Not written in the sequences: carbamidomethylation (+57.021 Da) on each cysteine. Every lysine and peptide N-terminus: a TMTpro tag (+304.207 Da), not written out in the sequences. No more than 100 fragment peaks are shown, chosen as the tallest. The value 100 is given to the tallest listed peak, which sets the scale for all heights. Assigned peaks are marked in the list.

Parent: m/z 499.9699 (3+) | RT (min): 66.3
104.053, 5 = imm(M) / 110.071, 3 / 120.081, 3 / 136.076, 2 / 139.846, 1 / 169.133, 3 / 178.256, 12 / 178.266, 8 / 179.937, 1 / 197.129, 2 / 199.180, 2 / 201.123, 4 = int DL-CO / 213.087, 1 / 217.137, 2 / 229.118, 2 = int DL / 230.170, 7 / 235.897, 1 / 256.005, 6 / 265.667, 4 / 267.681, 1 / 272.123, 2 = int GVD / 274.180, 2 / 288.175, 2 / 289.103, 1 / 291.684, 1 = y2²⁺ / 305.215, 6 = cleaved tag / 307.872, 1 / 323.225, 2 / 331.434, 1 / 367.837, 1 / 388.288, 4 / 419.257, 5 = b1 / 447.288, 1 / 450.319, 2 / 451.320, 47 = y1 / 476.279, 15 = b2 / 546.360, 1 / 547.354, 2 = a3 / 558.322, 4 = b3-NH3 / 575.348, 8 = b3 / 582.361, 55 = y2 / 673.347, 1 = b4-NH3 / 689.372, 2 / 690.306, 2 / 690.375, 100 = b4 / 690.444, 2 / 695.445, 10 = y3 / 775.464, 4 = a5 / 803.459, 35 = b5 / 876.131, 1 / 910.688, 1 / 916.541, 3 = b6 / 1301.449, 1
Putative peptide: NGVDLLMK [high]
Calculated mass: 1496.8882 Da | Intensity explained: 78% | Backbone bonds with an ion: 7 of 7 | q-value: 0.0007 | Taxon: Mus musculus | Observed mass: 1496.888 Da | Stretches of unproven order: none

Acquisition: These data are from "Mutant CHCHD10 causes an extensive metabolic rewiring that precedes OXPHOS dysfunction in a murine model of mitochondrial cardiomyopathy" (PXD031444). Material from Mus musculus was analysed. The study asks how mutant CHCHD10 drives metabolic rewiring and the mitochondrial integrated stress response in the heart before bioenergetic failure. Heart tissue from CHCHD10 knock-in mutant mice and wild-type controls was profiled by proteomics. Conditions of this sample: material: heart. Proteins were proteolysed with trypsin. Acquired on Orbitrap Fusion Lumos with HCD.